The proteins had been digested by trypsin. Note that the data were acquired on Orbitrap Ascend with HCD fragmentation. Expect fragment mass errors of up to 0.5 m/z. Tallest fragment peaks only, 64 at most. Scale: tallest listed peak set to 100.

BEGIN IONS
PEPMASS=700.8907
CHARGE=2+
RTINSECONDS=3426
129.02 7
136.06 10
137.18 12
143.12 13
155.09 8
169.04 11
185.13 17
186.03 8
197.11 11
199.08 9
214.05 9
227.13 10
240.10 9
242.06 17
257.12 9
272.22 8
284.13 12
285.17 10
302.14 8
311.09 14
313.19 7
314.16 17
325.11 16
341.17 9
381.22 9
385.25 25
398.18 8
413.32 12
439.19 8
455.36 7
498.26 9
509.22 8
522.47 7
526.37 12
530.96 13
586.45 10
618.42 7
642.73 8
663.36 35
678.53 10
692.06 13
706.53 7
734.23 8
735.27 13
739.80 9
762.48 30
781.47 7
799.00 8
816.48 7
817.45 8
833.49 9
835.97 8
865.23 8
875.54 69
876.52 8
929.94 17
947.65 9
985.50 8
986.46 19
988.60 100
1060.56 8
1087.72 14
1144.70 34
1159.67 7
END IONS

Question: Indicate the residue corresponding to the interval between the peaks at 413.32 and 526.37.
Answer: The match is leucine or isoleucine (L/I): gap 113.05, residue mass 113.08.

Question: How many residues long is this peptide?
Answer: 13 residues long.

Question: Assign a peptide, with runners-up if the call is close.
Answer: GAQGVILVYDVTR[Label:13C(6)15N(4)]
Match confidence: confident, 99%

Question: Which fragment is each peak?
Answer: b2+ at 129.02 | Imm-Y at 136.06 | y1+ at 185.13 | b3-NH3+ at 240.10 | b3+ at 257.12 | b4+ at 314.16 | y3+ at 385.25 | b5+ at 413.32 | b6-NH3+ at 509.22 | b6+ at 526.37 | y5+ at 663.36 | p-H2O++ at 692.06 | y6+ at 762.48 | y7+ at 875.54 | y7+ M+1 at 876.52 | y8+ at 988.60 | y9+ at 1087.72 | y10+ at 1144.70

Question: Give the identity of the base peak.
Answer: The peak at m/z 988.60 is assigned to y8+, which represents the last 8 residues (ILVYDVTR), charge 1+.